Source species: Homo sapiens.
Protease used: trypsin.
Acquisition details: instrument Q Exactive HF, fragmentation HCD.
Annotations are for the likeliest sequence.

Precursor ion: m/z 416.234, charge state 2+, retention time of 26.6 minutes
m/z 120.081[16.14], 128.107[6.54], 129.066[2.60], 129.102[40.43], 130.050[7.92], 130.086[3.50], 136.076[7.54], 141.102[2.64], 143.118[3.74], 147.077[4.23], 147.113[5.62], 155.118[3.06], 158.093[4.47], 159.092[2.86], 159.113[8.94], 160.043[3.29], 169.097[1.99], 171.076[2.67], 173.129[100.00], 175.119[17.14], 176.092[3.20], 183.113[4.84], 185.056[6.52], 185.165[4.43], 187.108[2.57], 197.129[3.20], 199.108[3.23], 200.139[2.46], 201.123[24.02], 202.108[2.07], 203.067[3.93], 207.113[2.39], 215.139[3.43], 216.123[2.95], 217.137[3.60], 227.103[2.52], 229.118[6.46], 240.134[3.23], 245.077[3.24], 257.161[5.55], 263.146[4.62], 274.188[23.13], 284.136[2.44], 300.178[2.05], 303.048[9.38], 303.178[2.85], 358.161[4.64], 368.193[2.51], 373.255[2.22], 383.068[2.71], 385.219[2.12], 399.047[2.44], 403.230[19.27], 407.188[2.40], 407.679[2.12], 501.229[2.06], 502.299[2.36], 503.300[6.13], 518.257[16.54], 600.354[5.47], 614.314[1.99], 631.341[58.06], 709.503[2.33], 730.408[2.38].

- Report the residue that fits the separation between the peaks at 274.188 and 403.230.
  Between the peaks lies a gap of 129.042, matching glutamate (E), for which the residue mass is 129.043.

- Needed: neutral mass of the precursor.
  The calculation (m/z − 1.00728) × 2 returns 830.453 Da.

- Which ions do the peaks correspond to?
  175.119 -> y1, 274.188 -> y2, 403.230 -> y3, 518.257 -> y4, 631.341 -> y5, 730.408 -> y6, 201.123 -> b2, 158.093 -> y1-17, 257.161 -> y2-17, 385.219 -> y3-18, 501.229 -> y4-17, 614.314 -> y5-17, 183.113 -> b2-18, 173.129 -> a2, 229.118 -> internal ID, 245.077 -> internal DE, 358.161 -> internal IDE

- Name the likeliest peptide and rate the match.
  #1 TVIDEVR: 0.99

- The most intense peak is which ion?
  The peak at m/z 173.129 is assigned to a2, which represents the first 2 residues (TV), charge 1+, minus CO.

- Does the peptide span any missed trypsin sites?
  Count: 0.

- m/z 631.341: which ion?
  m/z 631.341 is y5: the last 5 residues (IDEVR), charge 1+.